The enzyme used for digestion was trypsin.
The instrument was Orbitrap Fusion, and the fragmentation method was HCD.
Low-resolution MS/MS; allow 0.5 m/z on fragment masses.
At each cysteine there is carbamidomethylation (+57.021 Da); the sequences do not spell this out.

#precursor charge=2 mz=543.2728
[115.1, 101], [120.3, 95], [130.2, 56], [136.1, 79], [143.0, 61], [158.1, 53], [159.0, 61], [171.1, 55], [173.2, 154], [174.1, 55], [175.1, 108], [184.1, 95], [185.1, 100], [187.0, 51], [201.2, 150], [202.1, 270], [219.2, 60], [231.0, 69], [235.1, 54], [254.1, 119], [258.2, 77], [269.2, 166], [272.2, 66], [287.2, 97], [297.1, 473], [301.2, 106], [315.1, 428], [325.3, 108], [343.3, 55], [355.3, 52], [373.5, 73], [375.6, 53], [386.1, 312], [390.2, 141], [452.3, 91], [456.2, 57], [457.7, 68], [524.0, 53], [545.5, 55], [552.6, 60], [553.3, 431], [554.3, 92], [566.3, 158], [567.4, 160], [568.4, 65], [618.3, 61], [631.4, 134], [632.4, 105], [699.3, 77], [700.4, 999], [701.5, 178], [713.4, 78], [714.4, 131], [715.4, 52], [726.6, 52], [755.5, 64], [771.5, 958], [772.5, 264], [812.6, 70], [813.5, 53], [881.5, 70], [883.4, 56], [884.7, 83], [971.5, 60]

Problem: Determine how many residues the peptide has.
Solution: Number of residues: 9.

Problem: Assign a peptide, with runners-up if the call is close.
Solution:
  (carb)-ASLAFYNTR, 0.90

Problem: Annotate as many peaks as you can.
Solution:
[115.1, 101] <b1+>, [120.3, 95] <immonium F>, [130.2, 56] <n/a>, [136.1, 79] <immonium Y>, [143.0, 61] <n/a>, [158.1, 53] <y1-NH3+>, [159.0, 61] <n/a>, [171.1, 55] <n/a>, [173.2, 154] <n/a>, [174.1, 55] <n/a>, [175.1, 108] <y1+>, [184.1, 95] <b2-H2O+>, [185.1, 100] <b2-NH3+>, [187.0, 51] <n/a>, [201.2, 150] <n/a>, [202.1, 270] <b2+>, [219.2, 60] <n/a>, [231.0, 69] <n/a>, [235.1, 54] <n/a>, [254.1, 119] <n/a>, [258.2, 77] <y2-H2O+>, [269.2, 166] <n/a>, [272.2, 66] <n/a>, [287.2, 97] <a3+>, [297.1, 473] <b3-H2O+>, [301.2, 106] <n/a>, [315.1, 428] <b3+>, [325.3, 108] <n/a>, [343.3, 55] <n/a>, [355.3, 52] <n/a>, [373.5, 73] <n/a>, [375.6, 53] <n/a>, [386.1, 312] <y6++ or b4+>, [390.2, 141] <y3+>, [452.3, 91] <n/a>, [456.2, 57] <n/a>, [457.7, 68] <n/a>, [524.0, 53] <n/a>, [545.5, 55] <n/a>, [552.6, 60] <n/a>, [553.3, 431] <y4+>, [554.3, 92] <y4+ M+1>, [566.3, 158] <n/a>, [567.4, 160] <n/a>, [568.4, 65] <n/a>, [618.3, 61] <n/a>, [631.4, 134] <n/a>, [632.4, 105] <n/a>, [699.3, 77] <n/a>, [700.4, 999] <y5+>, [701.5, 178] <y5+ M+1>, [713.4, 78] <n/a>, [714.4, 131] <n/a>, [715.4, 52] <n/a>, [726.6, 52] <n/a>, [755.5, 64] <n/a>, [771.5, 958] <y6+>, [772.5, 264] <y6+ M+1>, [812.6, 70] <n/a>, [813.5, 53] <n/a>, [881.5, 70] <n/a>, [883.4, 56] <a8+>, [884.7, 83] <y7+>, [971.5, 60] <y8+>

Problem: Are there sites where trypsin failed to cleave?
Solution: Count: 0.

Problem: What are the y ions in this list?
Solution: y1, y3, y4, y5, y6, y7 and y8.